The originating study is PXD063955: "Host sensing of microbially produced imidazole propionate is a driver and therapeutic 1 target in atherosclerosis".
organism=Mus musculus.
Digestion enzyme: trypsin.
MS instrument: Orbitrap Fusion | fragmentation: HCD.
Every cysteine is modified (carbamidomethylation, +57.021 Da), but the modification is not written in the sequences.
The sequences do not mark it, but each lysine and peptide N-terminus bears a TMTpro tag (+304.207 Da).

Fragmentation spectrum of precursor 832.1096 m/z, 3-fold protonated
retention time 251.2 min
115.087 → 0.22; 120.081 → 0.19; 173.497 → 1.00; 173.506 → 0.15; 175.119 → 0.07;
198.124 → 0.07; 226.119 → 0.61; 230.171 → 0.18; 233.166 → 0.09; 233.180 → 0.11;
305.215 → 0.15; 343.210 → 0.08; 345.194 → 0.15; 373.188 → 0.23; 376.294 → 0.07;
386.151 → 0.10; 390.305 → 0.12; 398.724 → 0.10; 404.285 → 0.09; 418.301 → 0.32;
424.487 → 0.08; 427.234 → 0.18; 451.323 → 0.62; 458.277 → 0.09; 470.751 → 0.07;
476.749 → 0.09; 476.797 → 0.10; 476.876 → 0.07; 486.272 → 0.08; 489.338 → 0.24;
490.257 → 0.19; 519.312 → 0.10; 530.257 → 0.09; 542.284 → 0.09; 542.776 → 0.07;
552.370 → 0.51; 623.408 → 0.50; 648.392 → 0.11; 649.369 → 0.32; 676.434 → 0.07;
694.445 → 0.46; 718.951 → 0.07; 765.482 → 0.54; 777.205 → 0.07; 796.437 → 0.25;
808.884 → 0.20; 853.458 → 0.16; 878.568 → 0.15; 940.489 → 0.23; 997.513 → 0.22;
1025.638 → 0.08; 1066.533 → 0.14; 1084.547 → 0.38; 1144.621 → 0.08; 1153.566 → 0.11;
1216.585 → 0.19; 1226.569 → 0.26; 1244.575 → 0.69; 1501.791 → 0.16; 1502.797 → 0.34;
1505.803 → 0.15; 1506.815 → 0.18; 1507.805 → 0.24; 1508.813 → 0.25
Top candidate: IACFGSGSCPQFLAAATK (99%)
PTMs: only the fixed ones
Calculated monoisotopic mass: 2493.3005 Da
Share of listed intensity explained: 59%
Measured neutral mass: 2493.307 Da
Order taken from the database: P10-Q11
Annotation: 120.08: imm. F; 198.12: internal-PQ-CO; 226.12: internal-PQ; 305.22: intact tag; 373.19: internal-PQF; 386.15: internal-CPQ; 390.31: a1; 418.30: b1; 451.32: y1; 486.27: internal-PQFL; 489.34: b2; 552.37: y2; 623.41: y3; 649.37: b3; 676.43: y4-H2O; 694.45: y4; 765.48: y5; 796.44: b4; 853.46: b5; 878.57: y6; 940.49: b6; 997.51: b7; 1025.64: y7; 1066.53: b8-H2O; 1084.55: b8; 1216.59: a9; 1226.57: b9-H2O; 1244.58: b9